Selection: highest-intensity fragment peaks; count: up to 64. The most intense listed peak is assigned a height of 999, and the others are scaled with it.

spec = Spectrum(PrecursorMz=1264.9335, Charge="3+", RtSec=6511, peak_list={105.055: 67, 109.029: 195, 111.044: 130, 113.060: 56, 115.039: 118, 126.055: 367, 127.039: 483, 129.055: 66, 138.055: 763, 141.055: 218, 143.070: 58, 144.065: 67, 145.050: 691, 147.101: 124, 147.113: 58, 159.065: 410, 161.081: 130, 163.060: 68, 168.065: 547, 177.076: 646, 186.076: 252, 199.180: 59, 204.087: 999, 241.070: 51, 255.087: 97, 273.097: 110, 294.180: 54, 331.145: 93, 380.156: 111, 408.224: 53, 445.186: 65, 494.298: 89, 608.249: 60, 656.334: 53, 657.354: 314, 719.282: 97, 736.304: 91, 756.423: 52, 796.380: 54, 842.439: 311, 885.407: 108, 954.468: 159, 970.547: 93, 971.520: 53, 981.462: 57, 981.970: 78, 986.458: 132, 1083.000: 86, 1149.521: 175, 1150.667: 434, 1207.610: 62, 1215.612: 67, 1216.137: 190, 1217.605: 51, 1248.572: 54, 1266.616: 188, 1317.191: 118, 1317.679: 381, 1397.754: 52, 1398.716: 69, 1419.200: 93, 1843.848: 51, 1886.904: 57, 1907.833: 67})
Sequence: no confident match
Neutral mass: 3791.779 Da

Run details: Biological source: Chlamydomonas reinhardtii. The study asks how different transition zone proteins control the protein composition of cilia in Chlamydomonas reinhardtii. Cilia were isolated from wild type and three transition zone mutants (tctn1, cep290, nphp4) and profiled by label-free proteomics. Recorded for this sample: strain: 21gr (CC-1690, mt+); genotype: wild type; material: cilia. Digested with trypsin. The measurements used Q Exactive HF as the mass spectrometer and HCD for fragmentation.